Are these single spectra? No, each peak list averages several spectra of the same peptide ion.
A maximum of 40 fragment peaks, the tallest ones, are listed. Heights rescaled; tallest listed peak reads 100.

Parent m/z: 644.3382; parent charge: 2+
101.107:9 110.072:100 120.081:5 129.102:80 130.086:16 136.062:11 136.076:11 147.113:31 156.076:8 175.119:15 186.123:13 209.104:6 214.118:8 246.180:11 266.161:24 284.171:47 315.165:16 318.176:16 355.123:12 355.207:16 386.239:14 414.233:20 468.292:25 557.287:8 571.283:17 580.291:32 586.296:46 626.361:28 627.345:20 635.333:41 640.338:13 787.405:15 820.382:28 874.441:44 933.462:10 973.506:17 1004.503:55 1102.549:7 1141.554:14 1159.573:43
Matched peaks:
y1: 147.113
y2: 284.171
y3: 355.207
y4: 468.292
y6: 640.338
y7: 787.405
y8: 874.441
y9: 973.506
y10: 1102.549
y11: 1159.573
y11²⁺: 580.291
b2: 186.123
b3: 315.165
b4: 414.233
b8: 820.382
b9: 933.462
b10: 1004.503
b11: 1141.554
b11²⁺: 571.283
y1-H2O: 129.102
y1-NH3: 130.086
y2-H2O: 266.161
a1: 101.107
a4: 386.239
p-H2O²⁺: 635.333
internal AH: 209.104
Imm-H: 110.072
Imm-F: 120.081
Best match: KGEVSFGDIAHK
Posterior probability: 99%
Elemental formula: C57H90N16O18
Monoisotopic mass: 1286.6619 Da
Taxon: Escherichia coli
Residues whose order the peaks leave open: G7-D8

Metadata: The sample analysed here came from Escherichia coli. Precursor fragmentation: HCD.